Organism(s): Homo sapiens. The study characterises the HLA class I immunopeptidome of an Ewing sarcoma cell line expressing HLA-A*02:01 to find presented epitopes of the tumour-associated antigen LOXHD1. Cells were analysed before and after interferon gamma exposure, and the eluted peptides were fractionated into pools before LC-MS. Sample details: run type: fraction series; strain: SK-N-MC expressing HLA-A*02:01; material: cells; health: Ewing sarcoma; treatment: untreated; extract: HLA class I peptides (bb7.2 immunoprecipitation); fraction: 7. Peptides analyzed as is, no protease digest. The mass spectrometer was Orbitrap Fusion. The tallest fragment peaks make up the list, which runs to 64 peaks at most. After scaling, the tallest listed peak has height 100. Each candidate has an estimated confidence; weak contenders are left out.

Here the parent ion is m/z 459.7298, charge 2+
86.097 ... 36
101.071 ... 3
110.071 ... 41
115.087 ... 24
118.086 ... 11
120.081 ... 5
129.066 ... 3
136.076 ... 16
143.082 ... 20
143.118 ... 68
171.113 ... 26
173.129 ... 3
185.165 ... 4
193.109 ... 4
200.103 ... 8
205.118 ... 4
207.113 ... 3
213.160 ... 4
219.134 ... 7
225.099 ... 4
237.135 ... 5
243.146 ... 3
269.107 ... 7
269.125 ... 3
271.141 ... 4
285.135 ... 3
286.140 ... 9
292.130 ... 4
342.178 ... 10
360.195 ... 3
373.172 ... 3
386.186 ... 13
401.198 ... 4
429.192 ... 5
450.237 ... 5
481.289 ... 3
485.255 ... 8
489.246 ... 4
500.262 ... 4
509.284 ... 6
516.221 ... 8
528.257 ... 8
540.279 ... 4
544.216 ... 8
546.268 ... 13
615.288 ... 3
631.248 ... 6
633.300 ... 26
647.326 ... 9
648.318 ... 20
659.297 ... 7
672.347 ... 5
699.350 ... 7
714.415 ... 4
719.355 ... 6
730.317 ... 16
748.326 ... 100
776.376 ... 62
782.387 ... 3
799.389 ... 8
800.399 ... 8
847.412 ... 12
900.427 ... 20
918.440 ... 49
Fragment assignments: 110.071 -> Imm-H | 115.087 -> a(2)+ | 118.086 -> y(1)+ | 136.076 -> Imm-Y | 143.082 -> b(2)+ | 200.103 -> b(3)+ | 243.146 -> a(4)+ | 271.141 -> b(4)+ | 292.130 -> int(GAY) | 386.186 -> y(3)+ | 485.255 -> y(4)+ | 648.318 -> y(5)+ | 719.355 -> y(6)+ | 776.376 -> y(7)+ | 847.412 -> y(8)+
Matches:
1. AAGAYVHMV - 0.99
PTMs: none; Formula: C41H63N11O11S; Precursor mass error: +2.3 ppm; Bond coverage: 7 of 8; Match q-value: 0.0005; Source protein: Bax inhibitor 1 (TMBIM6, P55061); Position in protein: 42-50; Taxon: Homo sapiens; Precursor neutral mass: 917.445 Da; Residues the ladder does not order: H7-M8
Another precursor seems to contribute: GLDSGFHSV, 2+, precursor 459.72. Ions: 171.113 -> b(2)+ | 205.118 -> y(2)+ | 286.140 -> b(3)+ | 342.178 -> y(3)+ | 373.172 -> b(4)+ | 489.246 -> y(4)+ | 546.268 -> y(5)+ | 633.300 -> y(6)+ | 748.326 -> y(7)+